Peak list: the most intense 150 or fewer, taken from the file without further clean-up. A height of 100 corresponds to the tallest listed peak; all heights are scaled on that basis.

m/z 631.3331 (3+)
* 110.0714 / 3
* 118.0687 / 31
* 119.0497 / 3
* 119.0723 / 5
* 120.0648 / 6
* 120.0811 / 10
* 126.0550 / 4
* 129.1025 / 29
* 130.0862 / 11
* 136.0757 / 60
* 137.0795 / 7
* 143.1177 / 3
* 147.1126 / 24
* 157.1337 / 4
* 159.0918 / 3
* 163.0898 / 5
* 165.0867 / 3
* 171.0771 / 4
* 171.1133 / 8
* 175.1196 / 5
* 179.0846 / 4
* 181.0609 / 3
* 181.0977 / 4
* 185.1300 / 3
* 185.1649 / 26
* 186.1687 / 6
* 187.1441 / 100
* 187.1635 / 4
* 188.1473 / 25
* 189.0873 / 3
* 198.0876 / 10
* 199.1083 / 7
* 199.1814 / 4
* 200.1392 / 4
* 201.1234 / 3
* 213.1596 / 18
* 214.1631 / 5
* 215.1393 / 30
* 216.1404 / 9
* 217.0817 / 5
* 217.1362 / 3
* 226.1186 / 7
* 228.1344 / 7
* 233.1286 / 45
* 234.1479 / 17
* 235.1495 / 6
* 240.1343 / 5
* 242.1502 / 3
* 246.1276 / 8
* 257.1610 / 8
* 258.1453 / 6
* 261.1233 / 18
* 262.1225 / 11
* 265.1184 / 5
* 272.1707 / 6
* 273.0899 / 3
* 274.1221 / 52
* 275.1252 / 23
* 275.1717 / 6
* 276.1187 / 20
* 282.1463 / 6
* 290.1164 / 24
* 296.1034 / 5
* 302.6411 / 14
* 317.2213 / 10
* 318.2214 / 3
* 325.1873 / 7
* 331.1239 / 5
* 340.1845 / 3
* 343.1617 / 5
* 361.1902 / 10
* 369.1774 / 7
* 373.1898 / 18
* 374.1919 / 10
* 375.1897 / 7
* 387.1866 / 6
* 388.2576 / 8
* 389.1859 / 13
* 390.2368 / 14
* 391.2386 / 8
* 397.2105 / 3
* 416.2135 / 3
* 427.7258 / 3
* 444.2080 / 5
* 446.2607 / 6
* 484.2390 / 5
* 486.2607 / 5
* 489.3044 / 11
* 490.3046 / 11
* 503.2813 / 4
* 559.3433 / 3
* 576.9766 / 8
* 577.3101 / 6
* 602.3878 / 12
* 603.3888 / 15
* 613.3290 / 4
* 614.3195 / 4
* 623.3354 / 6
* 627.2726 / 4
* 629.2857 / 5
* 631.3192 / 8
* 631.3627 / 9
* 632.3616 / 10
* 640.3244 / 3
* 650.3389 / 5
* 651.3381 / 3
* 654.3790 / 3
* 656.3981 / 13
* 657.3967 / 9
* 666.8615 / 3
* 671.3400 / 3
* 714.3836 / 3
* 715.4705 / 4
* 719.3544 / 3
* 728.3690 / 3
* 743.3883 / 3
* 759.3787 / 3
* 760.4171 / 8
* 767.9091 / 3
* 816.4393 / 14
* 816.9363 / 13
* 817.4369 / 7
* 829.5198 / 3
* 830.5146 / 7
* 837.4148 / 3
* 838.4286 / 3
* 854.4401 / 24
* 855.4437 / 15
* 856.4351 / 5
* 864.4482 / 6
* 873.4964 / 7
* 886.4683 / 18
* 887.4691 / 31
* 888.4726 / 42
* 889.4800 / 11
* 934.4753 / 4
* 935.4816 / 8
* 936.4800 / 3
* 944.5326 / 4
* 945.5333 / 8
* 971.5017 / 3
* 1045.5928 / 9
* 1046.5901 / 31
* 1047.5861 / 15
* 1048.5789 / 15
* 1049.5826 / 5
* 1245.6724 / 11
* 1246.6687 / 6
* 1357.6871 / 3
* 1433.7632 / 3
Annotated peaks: imm. F 120.08, y1-H2O 129.10, y1-NH3 130.09, imm. Y 136.08, imm. Y M+1 137.08, y1 147.11, a2 233.13, y2-H2O 257.16, y2-NH3 258.15, b2 261.12, y2 275.17, int PTTS 387.19, y3 388.26, int PPTT 397.21, int PPTTS 484.24, y4-NH3 486.26, y4 503.28, y15+++ 576.98, y15+++ M+1 577.31, y10++ 623.34, b6-H2O 629.29, y11++ 666.86, y6-NH3 743.39, y6 760.42, y13++ 767.91, y14++ 816.44, y14++ M+1 816.94, y14++ M+2 817.44, y15-NH3++ 856.44, b15-H2O++ 864.45, y7 873.50, y10 1245.67, y10 M+1 1246.67, y12 1433.76
Leading candidate: YPPTTSPFQIEKDIQK
Confidence: 99%
Modified residues: none | Chemical formula: C87H134N20O27 | Intensity explained: 24% | Bonds covered: 12 of 15 | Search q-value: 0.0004 | Species: Brachypodium distachyon | Observed mass: 1890.977 Da | Residues whose order the peaks leave open: P7-Q9, E11-K12
Likely also present: TLTDNIIVGVSK/2 at m/z 630.37, with b2 215.14, y4 390.24, y5 489.30, y6 602.39, y7 715.47, y10 1045.59

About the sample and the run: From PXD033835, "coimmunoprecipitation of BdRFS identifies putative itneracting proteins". Biological source: Brachypodium distachyon. The sample: material: leaf; health: healthy; extract: co-immunoprecipitation eluate, in-gel trypsin digest. Proteolysis: trypsin. Run on Q Exactive HF, fragmented with HCD.